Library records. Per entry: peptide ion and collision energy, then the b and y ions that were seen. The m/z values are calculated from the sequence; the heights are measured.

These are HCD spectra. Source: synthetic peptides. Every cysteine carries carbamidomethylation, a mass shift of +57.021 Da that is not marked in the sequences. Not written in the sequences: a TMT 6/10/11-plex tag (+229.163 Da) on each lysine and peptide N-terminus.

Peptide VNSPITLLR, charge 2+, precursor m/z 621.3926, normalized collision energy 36
175.119 ... 999 (y1)
288.203 ... 60 (y2)
329.239 ... 370 (b1)
356.739 ... 20 (y6(2+))
401.287 ... 40 (y3)
443.282 ... 230 (b2)
530.314 ... 420 (b3)
615.419 ... 40 (y5)
627.366 ... 30 (b4)
712.472 ... 340 (y6)
740.450 ... 340 (b5)
799.504 ... 230 (y7)
841.498 ... 559 (b6)
913.547 ... 629 (y8)
954.582 ... 350 (b7)
1067.666 ... 230 (b8)

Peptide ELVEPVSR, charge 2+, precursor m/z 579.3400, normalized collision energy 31
175.119 ... 310 (y1)
262.151 ... 40 (y2)
359.213 ... 270 (b1)
458.272 ... 759 (y4)
472.297 ... 170 (b2)
571.365 ... 270 (b3)
587.315 ... 90 (y5)
686.383 ... 130 (y6)
700.408 ... 999 (b4)
797.461 ... 40 (b5)
799.467 ... 230 (y7)
896.529 ... 230 (b6)
983.561 ... 110 (b7)

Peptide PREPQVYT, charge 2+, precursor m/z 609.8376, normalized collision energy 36
120.066 ... 60 (y1)
283.129 ... 180 (y2)
355.213 ... 90 (b4(2+))
419.243 ... 999 (b5(2+))
468.777 ... 539 (b6(2+))
483.324 ... 40 (b2)
550.309 ... 340 (b7(2+))
607.309 ... 40 (y5)
612.367 ... 110 (b3)
709.419 ... 50 (b4)
837.478 ... 579 (b5)
936.546 ... 370 (b6)
1099.610 ... 30 (b7)

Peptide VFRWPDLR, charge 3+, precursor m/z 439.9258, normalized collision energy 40
175.119 ... 370 (y1)
250.645 ... 20 (y4(2+))
288.203 ... 999 (y2)
316.708 ... 200 (b3(2+))
329.239 ... 230 (b1)
403.230 ... 50 (y3)
409.747 ... 30 (b4(2+))
458.274 ... 20 (b5(2+))
476.307 ... 120 (b2)
500.283 ... 130 (y4)
515.787 ... 190 (b6(2+))
686.362 ... 50 (y5)